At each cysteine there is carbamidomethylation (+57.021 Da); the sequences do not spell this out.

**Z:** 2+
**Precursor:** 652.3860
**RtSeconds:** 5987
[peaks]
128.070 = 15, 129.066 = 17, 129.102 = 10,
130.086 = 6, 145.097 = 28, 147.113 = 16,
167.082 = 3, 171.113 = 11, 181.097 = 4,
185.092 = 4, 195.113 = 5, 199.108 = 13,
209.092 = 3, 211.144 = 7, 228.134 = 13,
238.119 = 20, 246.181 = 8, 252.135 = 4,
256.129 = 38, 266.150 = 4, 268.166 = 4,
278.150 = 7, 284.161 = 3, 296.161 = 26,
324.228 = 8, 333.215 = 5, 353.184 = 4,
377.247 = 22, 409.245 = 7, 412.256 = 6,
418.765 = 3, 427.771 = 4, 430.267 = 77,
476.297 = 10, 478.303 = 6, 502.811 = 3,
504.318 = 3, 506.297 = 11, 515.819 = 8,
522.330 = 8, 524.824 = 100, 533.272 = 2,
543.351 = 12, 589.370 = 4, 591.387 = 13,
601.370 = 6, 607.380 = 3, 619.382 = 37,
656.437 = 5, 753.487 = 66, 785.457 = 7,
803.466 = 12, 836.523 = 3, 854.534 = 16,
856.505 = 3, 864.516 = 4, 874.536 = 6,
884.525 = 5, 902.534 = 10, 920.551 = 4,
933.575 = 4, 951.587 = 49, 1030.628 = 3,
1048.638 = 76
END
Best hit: [+27.9949]-VQPPTPLLPSVK
How sure: 0.80
Ion assignments: 128.07 (b1+), 129.10 (y1-H2O+), 130.09 (y1-NH3+), 147.11 (y1+), 167.08 (internal PS-H2O), 171.11 (internal PT-CO), 181.10 (internal PT-H2O), 185.09 (internal PS), 195.11 (internal PP), 199.11 (internal PT), 211.14 (internal PL), 228.13 (a2+), 238.12 (b2-H2O+), 246.18 (y2+), 256.13 (b2+), 266.15 (internal PSV-H2O), 278.15 (internal PPT-H2O), 284.16 (internal PSV), 296.16 (internal PPT), 324.23 (internal PLL), 333.22 (y3+), 353.18 (b3+), 377.25 (y7++), 409.25 (internal PTPL), 412.26 (y4-H2O+), 418.77 (y8-H2O++), 427.77 (y8++), 430.27 (y4+), 476.30 (y9++), 506.30 (internal PPTPL), 515.82 (y10-H2O++), 522.33 (internal PTPLL), 524.82 (y10++), 533.27 (b5-H2O+), 543.35 (y5+), 607.38 (internal PLLPSV), 619.38 (internal PPTPLL), 656.44 (y6+), 753.49 (y7+), 836.52 (y8-H2O+), 854.53 (y8+), 933.58 (y9-H2O+), 951.59 (y9+), 1030.63 (y10-H2O+), 1048.64 (y10+)

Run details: Species: Homo sapiens. Sample conditions: strain: HEK293T; material: Myc-BRD4 immunoprecipitate gel band; genotype: overexpression of Myc-BRD4. Proteins were cut into peptides with trypsin. Fragmentation was carried out by HCD, with Orbitrap Fusion Lumos as the instrument.